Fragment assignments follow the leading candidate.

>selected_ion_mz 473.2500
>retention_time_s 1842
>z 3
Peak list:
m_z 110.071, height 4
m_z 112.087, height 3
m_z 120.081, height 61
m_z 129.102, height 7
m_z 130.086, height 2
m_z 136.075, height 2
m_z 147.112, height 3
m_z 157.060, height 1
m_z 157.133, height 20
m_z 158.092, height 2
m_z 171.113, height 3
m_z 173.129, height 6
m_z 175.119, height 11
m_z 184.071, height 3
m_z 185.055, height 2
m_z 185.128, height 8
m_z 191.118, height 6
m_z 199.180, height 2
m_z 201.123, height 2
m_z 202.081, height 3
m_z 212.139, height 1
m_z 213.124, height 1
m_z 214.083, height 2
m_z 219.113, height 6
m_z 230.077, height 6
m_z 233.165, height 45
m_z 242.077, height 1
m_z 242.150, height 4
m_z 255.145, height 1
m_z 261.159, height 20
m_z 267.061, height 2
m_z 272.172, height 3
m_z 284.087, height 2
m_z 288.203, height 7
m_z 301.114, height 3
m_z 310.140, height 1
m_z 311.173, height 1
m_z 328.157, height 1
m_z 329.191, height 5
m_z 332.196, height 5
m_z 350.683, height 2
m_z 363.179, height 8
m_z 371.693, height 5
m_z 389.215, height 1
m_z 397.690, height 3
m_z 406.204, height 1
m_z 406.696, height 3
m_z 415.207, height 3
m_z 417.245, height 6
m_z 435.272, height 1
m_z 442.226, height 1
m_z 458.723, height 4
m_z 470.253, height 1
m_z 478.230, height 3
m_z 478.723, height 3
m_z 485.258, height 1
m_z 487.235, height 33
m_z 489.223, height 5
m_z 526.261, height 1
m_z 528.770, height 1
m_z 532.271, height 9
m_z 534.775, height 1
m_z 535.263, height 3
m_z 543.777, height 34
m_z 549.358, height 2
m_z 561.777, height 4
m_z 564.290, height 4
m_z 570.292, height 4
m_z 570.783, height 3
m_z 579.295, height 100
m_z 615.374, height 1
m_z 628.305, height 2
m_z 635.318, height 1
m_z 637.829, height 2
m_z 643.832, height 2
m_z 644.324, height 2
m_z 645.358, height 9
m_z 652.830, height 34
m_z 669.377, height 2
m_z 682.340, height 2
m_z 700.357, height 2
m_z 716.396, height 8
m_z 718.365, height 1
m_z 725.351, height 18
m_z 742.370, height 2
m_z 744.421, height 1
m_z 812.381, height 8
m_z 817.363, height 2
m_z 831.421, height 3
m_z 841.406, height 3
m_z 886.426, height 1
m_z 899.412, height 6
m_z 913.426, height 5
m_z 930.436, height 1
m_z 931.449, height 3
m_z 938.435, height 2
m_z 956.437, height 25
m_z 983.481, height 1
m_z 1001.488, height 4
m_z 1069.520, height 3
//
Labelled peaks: 579.295 = y11++ | 120.081 = imm. F | 233.165 = a2 | 543.777 = y10++ | 652.830 = y12++ | 487.235 = y9++ | 956.437 = y9-NH3 | 261.159 = b2 | 157.133 = AL-CO internal | 725.351 = y6-NH3 | 175.119 = y1 | 363.179 = y6-NH3++ | 812.381 = y7-NH3 | 185.128 = AL internal | 219.113 = FA internal | 191.118 = FA-CO internal | 899.412 = y8-NH3 | 332.196 = b3 | 371.693 = y6++ | 489.223 = y4 | 329.191 = y3 | 242.150 = ALG internal | 570.292 = y11-H2O++ | 458.723 = y8++ | 478.723 = y9-NH3++ | 570.783 = y11-NH3++ | 112.087 = imm. R-NH3 | 171.113 = LG internal | 272.172 = y2 | 406.696 = y7-NH3++ | 535.263 = y10-NH3++ | 478.230 = y9-H2O++ | 1069.520 = y10-NH3 | 415.207 = y7++ | 158.092 = y1-NH3 | 742.370 = y6 | 255.145 = y2-NH3 | 534.775 = y10-H2O++ | 406.204 = y7-H2O++ | 389.215 = FALG internal
Leading candidate: LFALGSSPRC[+57.0215]GPR - firm, 99%
Share of listed intensity explained: 76%

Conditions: Sample conditions: run type: standard. Which fragmentation method? HCD. No biological sample was used; the peptides were synthesised.